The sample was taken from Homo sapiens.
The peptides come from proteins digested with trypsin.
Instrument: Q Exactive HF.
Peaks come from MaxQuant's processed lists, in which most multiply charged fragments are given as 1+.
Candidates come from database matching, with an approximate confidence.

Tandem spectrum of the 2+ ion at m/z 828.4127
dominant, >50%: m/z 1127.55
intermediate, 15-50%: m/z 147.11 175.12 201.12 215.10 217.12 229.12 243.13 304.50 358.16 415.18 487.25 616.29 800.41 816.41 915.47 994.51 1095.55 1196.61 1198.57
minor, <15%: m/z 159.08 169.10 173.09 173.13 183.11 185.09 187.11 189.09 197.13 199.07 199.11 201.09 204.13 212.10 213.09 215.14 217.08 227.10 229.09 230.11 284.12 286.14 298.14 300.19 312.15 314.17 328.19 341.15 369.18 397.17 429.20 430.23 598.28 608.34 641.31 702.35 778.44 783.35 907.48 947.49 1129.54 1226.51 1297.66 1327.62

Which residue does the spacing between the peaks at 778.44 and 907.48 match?
Here the gap is 129.04, a match for glutamate (E) with its residue mass of 129.04.

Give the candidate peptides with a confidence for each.
AASETTTSEGLSNFLK
Match confidence: high, 99%

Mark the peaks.
- 994.51: y(9)
- 1095.55: y(10)
- 1196.61: y(11)
- 147.11: y(1)
- 778.44: y(7)
- 230.11: b(3)
- 608.34: y(5)
- 212.10: b(3)-H2O
- 341.15: b(4)-H2O
- 1297.66: y(12)
- 907.48: y(8)
Probably co-isolated: VDIEAPDVSLEGPEGK (2+, m/z 827.91): y(2) 204.13, b(2) 215.10, b(3) 328.19, y(4) 430.23, y(5) 487.25, y(6) 616.29, y(8) 816.41, y(11) 1127.55